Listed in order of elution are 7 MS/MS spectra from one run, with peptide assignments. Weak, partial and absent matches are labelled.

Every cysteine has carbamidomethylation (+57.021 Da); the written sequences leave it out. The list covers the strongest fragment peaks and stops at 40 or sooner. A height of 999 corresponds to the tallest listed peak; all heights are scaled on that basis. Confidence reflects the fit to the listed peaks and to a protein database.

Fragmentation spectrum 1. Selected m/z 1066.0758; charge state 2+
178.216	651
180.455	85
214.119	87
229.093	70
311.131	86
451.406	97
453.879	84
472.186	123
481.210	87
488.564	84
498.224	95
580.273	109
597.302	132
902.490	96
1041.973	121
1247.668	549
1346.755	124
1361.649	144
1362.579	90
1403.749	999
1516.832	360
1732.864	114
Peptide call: VNNSSLIGVGYT(fo)QTLRPGVK [unlikely, 20%] or VNNSSLIGVGYTQT(fo)LRPGVK [unlikely, 20%] or another sequence or form [possible, 60%]
Marked peaks under the best match: 214.119 = b2, 229.093 = int. NN, 311.131 = b3-NH3, 597.302 = b6-H2O, 902.490 = y17 2+, 1247.668 = y11, 1346.755 = y12, 1361.649 = b13, 1403.749 = y13, 1516.832 = y14

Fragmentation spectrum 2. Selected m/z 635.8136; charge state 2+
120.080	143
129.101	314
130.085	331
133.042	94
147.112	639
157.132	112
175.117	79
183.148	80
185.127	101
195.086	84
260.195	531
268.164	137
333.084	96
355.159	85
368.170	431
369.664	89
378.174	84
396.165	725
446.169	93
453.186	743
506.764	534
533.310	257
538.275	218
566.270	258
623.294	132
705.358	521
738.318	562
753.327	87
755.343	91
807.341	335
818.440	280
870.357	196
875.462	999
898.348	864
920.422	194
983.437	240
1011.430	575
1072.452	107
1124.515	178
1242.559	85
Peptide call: (pyro)-EFHGLGDCIIK [likely, 75%] or another sequence or form [unlikely, 25%]
Marked peaks: 120.080 = immonium F, 129.101 = y1-H2O, 130.085 = y1-NH3, 133.042 = immonium C(cam), 147.112 = y1, 195.086 = int. HG, 260.195 = y2, 333.084 = int. GDC, 368.170 = a3, 369.664 = b7 2+, 396.165 = b3, 446.169 = int. LGDC, 453.186 = b4, 506.764 = y9 2+, 533.310 = y4, 538.275 = a5, 566.270 = b5, 623.294 = b6, 705.358 = y6, 738.318 = b7, 818.440 = y7, 870.357 = a8, 875.462 = y8, 898.348 = b8, 983.437 = a9, 1011.430 = b9, 1124.515 = b10

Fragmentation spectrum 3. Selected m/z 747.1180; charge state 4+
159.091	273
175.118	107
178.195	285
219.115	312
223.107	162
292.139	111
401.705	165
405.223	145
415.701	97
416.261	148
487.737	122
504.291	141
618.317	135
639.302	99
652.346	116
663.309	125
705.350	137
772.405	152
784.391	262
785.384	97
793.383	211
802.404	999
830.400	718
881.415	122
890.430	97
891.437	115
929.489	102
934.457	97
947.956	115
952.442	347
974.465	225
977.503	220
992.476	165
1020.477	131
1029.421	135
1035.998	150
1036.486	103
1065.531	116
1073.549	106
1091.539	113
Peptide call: no peptide assigned

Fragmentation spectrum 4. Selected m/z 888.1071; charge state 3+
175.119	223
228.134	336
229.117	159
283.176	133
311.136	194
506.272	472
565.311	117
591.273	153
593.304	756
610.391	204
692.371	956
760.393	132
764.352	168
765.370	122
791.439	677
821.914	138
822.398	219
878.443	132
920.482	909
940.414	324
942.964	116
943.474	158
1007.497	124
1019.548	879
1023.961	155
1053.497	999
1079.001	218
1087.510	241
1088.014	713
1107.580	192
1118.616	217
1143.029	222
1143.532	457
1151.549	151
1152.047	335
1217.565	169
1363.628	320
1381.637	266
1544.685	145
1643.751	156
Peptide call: TD(-h2o)GSFVVHDIPSGSYVVEVVSPAYR [unlikely, 15%] or TDGSFVVHD(-h2o)IPSGSYVVEVVSPAYR [unlikely, 15%] or T(-h2o)DGSFVVHDIPSGSYVVEVVSPAYR [unlikely, 5%] or another sequence or form [likely, 65%]
Marked peaks under the best match: 175.119 = y1, 229.117 = int. DI, 506.272 = y4, 591.273 = int. PSGSYV, 593.304 = y5, 692.371 = y6, 791.439 = y7, 920.482 = y8, 940.414 = b9, 1019.548 = y9, 1053.497 = b10, 1118.616 = y10, 1363.628 = b14-H2O, 1381.637 = b14, 1544.685 = b15

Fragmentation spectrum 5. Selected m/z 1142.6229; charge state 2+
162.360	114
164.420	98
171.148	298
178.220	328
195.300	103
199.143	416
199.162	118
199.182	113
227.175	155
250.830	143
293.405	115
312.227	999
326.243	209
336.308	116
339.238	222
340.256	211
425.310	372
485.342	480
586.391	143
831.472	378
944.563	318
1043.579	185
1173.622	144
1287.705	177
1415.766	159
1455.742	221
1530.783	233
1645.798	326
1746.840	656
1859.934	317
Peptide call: VVLLLTDDQDEVLGGMTPLKK [confident, 99%]
Error: -3.6 ppm
Explained intensity: 79%
Organism: Homo sapiens
Marked peaks: 171.148 = a2, 199.143 = b2, 199.182 = int. LL-CO, 227.175 = int. LL, 312.227 = b3, 326.243 = int. VLL, 339.238 = int. PLK, 340.256 = int. LLL, 425.310 = b4, 485.342 = y4, 586.391 = y5, 831.472 = y8, 944.563 = y9, 1287.705 = y12, 1415.766 = y13, 1530.783 = y14, 1645.798 = y15, 1746.840 = y16, 1859.934 = y17

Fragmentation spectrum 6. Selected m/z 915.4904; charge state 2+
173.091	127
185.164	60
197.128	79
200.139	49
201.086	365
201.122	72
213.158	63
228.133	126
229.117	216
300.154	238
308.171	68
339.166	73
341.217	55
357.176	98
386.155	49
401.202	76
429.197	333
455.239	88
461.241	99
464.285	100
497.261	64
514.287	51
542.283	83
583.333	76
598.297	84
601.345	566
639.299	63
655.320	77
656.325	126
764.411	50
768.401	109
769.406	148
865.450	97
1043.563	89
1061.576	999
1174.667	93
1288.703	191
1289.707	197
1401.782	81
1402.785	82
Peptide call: not identified

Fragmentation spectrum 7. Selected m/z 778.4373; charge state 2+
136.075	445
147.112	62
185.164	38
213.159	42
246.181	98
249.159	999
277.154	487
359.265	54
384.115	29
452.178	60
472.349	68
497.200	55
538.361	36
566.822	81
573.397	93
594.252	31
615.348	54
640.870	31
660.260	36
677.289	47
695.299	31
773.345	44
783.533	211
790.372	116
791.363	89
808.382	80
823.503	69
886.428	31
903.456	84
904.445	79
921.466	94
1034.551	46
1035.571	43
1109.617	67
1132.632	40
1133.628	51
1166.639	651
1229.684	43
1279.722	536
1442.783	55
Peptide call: IYIGD(-h2o)DNPLTLIVK [possible, 45%] or IYIGDD(-h2o)NPLTLIVK [possible, 45%]
Organism: Homo sapiens
Marked peaks under the best match: 136.075 = immonium Y, 147.112 = y1, 185.164 = int. IV-CO, 213.159 = int. IV, 246.181 = y2, 249.159 = a2, 277.154 = b2, 359.265 = y3, 384.115 = int. GD(-h2o)DN, 472.349 = y4, 538.361 = int. PLTLI, 573.397 = y5, 773.345 = b7, 783.533 = y7, 1109.617 = y10, 1166.639 = y11, 1279.722 = y12, 1442.783 = y13

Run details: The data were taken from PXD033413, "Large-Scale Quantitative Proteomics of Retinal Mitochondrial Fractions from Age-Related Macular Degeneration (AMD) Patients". Sample origin: Homo sapiens. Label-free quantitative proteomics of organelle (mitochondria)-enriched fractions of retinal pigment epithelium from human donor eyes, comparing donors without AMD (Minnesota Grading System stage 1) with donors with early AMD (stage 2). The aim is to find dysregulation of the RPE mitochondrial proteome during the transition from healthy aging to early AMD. Recorded for this sample: material: retinal pigment epithelium, organelle-enriched fraction; clinical group: no AMD (Minnesota Grading System stage 1). The digesting enzyme was trypsin. Acquisition instrument: Orbitrap Fusion Lumos.